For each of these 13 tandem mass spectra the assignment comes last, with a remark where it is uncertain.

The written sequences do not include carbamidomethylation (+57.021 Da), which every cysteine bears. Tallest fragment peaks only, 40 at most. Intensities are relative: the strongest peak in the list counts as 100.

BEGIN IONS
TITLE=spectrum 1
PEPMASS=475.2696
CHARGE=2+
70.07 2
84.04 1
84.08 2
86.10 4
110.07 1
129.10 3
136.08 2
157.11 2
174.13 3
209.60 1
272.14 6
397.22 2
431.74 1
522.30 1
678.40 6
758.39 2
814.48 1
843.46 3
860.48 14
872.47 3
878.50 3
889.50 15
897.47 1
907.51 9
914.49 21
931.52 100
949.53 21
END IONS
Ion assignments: {"y(4)+": 522.30, "y(5)+ +R": 678.40, "y(6)++ +D": 397.22, "b(2)+ +RD": 272.14, "b(6)+": 860.48, "b(6)-NH3+": 843.46, "prec+": 949.53, "immonium L/I": 86.10, "immonium Y": 136.08}
Proposed peptide: RDRRIYA, probability 99%
Modifications: none
Calculated monoisotopic mass: 948.5253 Da
Species: Homo sapiens
Peptide ends: one end was not made by the enzyme

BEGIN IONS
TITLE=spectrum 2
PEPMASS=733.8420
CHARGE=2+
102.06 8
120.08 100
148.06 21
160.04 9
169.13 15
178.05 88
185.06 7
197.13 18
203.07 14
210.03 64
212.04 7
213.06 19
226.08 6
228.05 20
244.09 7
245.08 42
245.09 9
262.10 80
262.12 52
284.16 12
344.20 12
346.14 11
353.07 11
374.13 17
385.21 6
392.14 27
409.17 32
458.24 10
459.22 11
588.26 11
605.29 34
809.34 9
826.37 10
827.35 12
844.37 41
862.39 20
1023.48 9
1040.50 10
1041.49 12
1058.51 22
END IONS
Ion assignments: {"y(1)+ +E": 148.06, "y(2)+ +N": 262.10, "y(3)+ +F": 409.17, "y(5)+ +PV": 605.29, "b(10)+": 862.39, "b(12)+ +PV": 1058.51, "y(2)-H2O+": 244.09, "y(2)-NH3+": 245.08, "y(3)-NH3+": 392.14, "y(5)-NH3+": 588.26, "b(3)-H2O+": 284.16, "b(4)-H2O+": 385.21, "b(10)-H2O+": 844.37, "b(12)-H2O+": 1040.50, "b(12)-NH3+": 1041.49, "int. PV-CO": 169.13, "int. PV": 197.13, "int. FN": 262.12, "int. PVF": 344.20, "int. PVFN": 458.24, "immonium E": 102.06, "immonium F": 120.08}
Proposed peptide: LSTTGGNSGSPVFNE, probability 90%
Modifications: none
Calculated monoisotopic mass: 1465.6685 Da
Species: Staphylococcus aureus
Peptide ends: one end was not made by the enzyme

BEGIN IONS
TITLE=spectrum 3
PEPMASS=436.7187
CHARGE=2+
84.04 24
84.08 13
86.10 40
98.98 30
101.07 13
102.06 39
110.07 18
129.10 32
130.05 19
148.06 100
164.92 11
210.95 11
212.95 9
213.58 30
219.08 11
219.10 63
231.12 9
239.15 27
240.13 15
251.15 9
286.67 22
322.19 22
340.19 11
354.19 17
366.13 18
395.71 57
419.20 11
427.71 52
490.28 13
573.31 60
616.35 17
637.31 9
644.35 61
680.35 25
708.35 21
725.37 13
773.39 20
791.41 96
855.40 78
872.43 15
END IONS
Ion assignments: {"y(1)+ +E": 148.06, "y(2)+ +A": 219.10, "y(3)+ +M(+15.99)": 366.13, "b(6)+": 725.37, "y(1)-H2O+": 130.05, "b(2)-H2O+": 239.15, "b(2)-NH3+": 240.13, "b(4)-NH3+": 490.28, "b(5)-NH3+": 637.31, "b(6)-NH3+": 708.35, "b(6)-H2O++": 354.19, "a(1)+": 101.07, "prec-H2O++": 427.71, "prec+": 872.43, "immonium E-H2O": 84.04, "immonium K-NH3": 84.08, "immonium L/I": 86.10, "immonium E": 102.06, "immonium H": 110.07}
Proposed peptide: QKHIM(+15.99)AE, probability 98%
Modifications: oxidation on M5
Calculated monoisotopic mass: 871.4222 Da
Species: Homo sapiens

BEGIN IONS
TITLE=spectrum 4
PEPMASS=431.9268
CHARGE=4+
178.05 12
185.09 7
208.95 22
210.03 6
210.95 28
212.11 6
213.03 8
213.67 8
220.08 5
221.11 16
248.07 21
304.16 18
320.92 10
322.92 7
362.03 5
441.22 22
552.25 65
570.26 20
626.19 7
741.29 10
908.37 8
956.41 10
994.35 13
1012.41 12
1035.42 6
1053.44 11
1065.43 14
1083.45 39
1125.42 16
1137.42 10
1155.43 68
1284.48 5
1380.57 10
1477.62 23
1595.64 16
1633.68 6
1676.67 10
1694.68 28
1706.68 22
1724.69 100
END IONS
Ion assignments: {"y(2)+ +RE": 304.16, "y(3)+ +H": 441.22, "y(3)++": 221.11, "y(4)+ +E": 570.26, "y(8)+": 994.35, "y(12)+": 1380.57, "y(13)+ +P": 1477.62, "b(2)+ +SC": 248.07, "b(11)+": 1155.43, "b(12)+ +E": 1284.48, "y(3)-H2O++": 212.11, "y(4)-H2O+": 552.25, "b(11)-H2O+": 1137.42, "a(2)+": 220.08, "prec+": 1724.69, "int. PS": 185.09}
Proposed peptide: SCPSVSIPSSDEHRE with a calcium ion in place of two protons (+37.947 Da); the site is not settled, probability 40%

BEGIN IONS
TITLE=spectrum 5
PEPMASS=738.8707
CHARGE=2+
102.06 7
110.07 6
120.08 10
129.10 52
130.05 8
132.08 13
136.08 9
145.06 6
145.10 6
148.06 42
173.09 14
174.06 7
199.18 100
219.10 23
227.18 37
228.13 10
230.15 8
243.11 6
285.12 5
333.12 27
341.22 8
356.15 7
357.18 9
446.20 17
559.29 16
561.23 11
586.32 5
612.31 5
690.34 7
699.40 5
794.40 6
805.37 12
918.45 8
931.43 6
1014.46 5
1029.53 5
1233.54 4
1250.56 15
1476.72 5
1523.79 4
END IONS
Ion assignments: {"y(1)+ +E": 148.06, "y(2)+ +A": 219.10, "y(6)+": 690.34, "y(7)+ +D": 805.37, "y(8)+ +L": 918.45, "y(10)+ +NW(+31.99)": 1250.56, "b(2)+ +II": 227.18, "b(3)+ +N": 341.22, "b(4)+ +W(+31.99)": 559.29, "b(8)+": 1029.53, "y(1)-H2O+": 130.05, "y(10)-NH3+": 1233.54, "a(2)+": 199.18, "int. TA-CO": 145.10, "int. TA": 173.09, "int. IN": 228.13, "int. NQ": 243.11, "int. NW(+31.99)": 333.12, "int. INW(+31.99)": 446.20, "int. NW(+31.99)LD": 561.23, "immonium E": 102.06}
Proposed peptide: IINW(+31.99)LDKNQTAE, probability 90%
Modifications: dioxidation on W4
Calculated monoisotopic mass: 1475.7256 Da
Species: Homo sapiens

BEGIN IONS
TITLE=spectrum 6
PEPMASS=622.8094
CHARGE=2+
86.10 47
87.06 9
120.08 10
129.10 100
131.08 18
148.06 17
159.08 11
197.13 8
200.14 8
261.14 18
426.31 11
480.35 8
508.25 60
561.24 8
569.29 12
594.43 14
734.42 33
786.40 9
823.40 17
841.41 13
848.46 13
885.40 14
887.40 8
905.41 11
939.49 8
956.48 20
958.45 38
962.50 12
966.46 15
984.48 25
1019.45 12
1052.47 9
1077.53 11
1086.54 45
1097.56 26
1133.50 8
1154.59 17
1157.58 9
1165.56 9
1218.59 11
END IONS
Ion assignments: {"y(1)+ +E": 148.06, "y(2)+ +L": 261.14, "y(6)+": 786.40, "y(8)+ +GD": 958.45, "y(9)+ +K": 1086.54, "y(10)+ +A": 1157.58, "b(2)+ +SA": 159.08, "b(8)+": 885.40, "b(9)+ +V": 984.48, "b(10)+ +L": 1097.56, "b(9)-H2O+": 966.46, "a(2)+": 131.08, "a(9)+": 956.48, "immonium L/I": 86.10, "immonium F": 120.08}
Proposed peptide: SAKGDFEKVLE and a sodium ion in place of a proton (+21.982 Da), position not fixed by the fragments, probability 90%
Species: Homo sapiens

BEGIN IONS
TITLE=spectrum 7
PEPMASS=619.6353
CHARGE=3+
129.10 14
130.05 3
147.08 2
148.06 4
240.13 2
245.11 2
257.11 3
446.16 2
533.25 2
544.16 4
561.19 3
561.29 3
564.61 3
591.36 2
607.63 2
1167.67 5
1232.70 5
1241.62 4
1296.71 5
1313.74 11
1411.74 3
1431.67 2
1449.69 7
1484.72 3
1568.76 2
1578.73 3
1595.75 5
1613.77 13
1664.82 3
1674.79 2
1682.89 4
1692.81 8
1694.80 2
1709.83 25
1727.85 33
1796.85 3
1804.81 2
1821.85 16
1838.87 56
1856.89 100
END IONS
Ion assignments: {"y(1)+ +E": 148.06, "y(4)+ +D(+37.95)FL": 561.19, "y(13)+": 1613.77, "b(10)+": 1167.67, "b(11)+ +E": 1296.71, "b(12)+ +D(+37.95)": 1449.69, "b(14)+ +FL": 1709.83, "y(1)-H2O+": 130.05, "y(13)-H2O+": 1595.75, "b(12)-H2O+": 1431.67, "b(13)-H2O+": 1578.73, "b(14)-NH3+": 1692.81, "prec+": 1856.89}
Proposed peptide: KDRQNRLGAKEDFLE + a calcium ion in place of two protons (+37.947 Da) (site open), probability 40%

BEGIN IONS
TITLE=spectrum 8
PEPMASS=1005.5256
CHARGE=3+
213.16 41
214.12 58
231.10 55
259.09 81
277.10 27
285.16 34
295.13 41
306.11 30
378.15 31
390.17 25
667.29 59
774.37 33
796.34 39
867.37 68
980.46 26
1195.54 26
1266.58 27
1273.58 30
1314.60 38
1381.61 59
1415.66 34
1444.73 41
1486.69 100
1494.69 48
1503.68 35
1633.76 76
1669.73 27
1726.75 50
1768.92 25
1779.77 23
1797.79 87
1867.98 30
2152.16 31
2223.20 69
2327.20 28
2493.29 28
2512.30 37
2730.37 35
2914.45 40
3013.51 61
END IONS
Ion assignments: {"y(2)+ +EE": 277.10, "b(19)+": 2152.16, "b(20)+ +A": 2223.20, "b(22)+ +W(+15.99)S": 2512.30, "y(2)-H2O+": 259.09, "y(6)-H2O+": 774.37}
Proposed peptide: MYDNILHKPLSLRP(+15.99)GVSLTAW(+15.99)SILEE, probability 15%; or M(+15.99)YDNILHKPLSLRPGVSLTAW(+15.99)SILEE, probability 10%; or M(+15.99)YDNILHKPLSLRP(+15.99)GVSLTAWSILEE, probability 10%
Positional isomers that this scan does not fully resolve.

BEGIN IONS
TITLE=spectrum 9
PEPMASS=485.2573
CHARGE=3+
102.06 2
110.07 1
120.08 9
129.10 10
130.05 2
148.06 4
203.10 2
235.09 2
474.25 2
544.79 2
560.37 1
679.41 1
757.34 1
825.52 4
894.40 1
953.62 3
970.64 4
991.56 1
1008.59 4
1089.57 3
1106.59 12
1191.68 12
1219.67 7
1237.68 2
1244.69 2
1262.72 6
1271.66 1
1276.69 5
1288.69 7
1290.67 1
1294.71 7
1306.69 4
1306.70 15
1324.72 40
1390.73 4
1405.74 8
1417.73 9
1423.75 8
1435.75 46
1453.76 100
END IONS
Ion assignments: {"y(1)+ +E": 148.06, "y(2)+ +S": 235.09, "y(6)+": 757.34, "y(7)+ +H": 894.40, "y(10)+ +KRK": 1306.69, "b(4)+": 560.37, "b(6)+ +HK": 825.52, "b(7)+ +K": 953.62, "b(8)+ +D(+37.95)": 1106.59, "b(9)+ +I": 1219.67, "b(10)+ +S": 1306.70, "y(1)-H2O+": 130.05, "b(5)-H2O+": 679.41, "b(8)-NH3+": 1089.57, "b(8)-H2O++": 544.79, "b(10)-H2O+": 1288.69, "a(9)+": 1191.68, "prec+": 1453.76, "immonium E": 102.06, "immonium H": 110.07, "immonium F": 120.08}
Proposed peptide: FKRKHKKDISE with a calcium ion in place of two protons (+37.947 Da); the site is not settled, probability 90%
Species: Homo sapiens

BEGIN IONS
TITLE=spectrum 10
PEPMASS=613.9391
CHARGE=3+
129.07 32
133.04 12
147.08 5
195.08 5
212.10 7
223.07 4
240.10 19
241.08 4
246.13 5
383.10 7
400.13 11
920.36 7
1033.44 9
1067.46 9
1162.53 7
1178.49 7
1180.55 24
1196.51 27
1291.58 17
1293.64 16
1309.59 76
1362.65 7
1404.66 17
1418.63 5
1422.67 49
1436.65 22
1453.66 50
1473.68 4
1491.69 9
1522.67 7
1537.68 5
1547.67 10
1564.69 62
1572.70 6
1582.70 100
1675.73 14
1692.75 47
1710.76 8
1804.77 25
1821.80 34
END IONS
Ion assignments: {"y(8)+": 920.36, "y(9)+ +L": 1033.44, "y(10)+ +Y": 1196.51, "y(11)+ +L": 1309.59, "y(12)+ +I": 1422.67, "y(13)+ +C": 1582.70, "y(14)+ +Q": 1710.76, "y(10)-H2O+": 1178.49, "y(11)-H2O+": 1291.58, "y(12)-H2O+": 1404.66, "y(13)-H2O+": 1564.69, "y(14)-H2O+": 1692.75, "b(2)-H2O+": 240.10, "b(2)-NH3+": 241.08, "b(3)-H2O+": 400.13, "immonium C(cam)": 133.04}
Proposed peptide: EQCILYLGPRYGFGE with a calcium ion in place of two protons (+37.947 Da) (unlocalised), probability 90%
Species: Homo sapiens

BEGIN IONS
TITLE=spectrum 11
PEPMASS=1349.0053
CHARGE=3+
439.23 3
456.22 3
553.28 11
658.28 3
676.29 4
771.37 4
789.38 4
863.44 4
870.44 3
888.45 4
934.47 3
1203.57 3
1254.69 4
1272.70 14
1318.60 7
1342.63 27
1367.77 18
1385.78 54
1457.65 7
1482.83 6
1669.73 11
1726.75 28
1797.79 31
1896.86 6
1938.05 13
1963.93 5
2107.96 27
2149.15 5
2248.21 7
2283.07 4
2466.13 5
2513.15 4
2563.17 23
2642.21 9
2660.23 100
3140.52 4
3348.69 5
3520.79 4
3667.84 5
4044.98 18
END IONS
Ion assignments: none made
Proposed peptide: unknown

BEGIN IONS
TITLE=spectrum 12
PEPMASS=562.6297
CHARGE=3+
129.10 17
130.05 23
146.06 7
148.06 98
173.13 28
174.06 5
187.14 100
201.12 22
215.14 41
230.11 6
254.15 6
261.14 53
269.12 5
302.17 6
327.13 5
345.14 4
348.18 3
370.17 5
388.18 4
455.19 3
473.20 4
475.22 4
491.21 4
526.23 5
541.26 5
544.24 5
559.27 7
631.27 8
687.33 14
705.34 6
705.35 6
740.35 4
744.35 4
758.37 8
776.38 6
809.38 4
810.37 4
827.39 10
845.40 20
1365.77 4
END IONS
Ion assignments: none made
Proposed peptide: unidentified

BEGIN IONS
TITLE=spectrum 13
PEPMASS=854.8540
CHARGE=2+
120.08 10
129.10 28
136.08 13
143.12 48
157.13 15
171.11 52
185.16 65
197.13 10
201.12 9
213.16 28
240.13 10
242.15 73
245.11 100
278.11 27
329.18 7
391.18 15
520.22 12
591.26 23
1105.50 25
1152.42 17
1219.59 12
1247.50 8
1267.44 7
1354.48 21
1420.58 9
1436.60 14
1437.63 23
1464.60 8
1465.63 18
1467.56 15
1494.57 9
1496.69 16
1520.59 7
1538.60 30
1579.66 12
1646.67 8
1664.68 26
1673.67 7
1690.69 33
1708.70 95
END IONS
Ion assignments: {"y(2)+ +PE": 245.11, "y(11)+": 1267.44, "y(12)+ +S": 1354.48, "y(13)+ +I": 1467.56, "y(14)+ +A": 1538.60, "b(2)+ +GI": 171.11, "b(3)+ +A": 242.15, "b(14)+": 1464.60, "y(14)-H2O+": 1520.59, "a(2)+": 143.12, "a(14)+": 1436.60, "prec+": 1708.70, "immonium F": 120.08}
Proposed peptide: GIAISDTTTTFCGTPE with a calcium ion in place of two protons (+37.947 Da); the site is not settled, probability 40%

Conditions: Source species: Homo sapiens. Affinity- and ion-exchange-purified Sgk3 was reduced, alkylated with iodoacetamide, digested with GluC in urea/ammonium bicarbonate, and desalted on C18 stagetips. Nano-LC on a C18 column with a 60 min gradient, then data-dependent HCD on a Q Exactive HF or HF-X. Digestion: Glu-C. Fragment peaks have been charge-reduced to 1+ wherever their charge could be determined.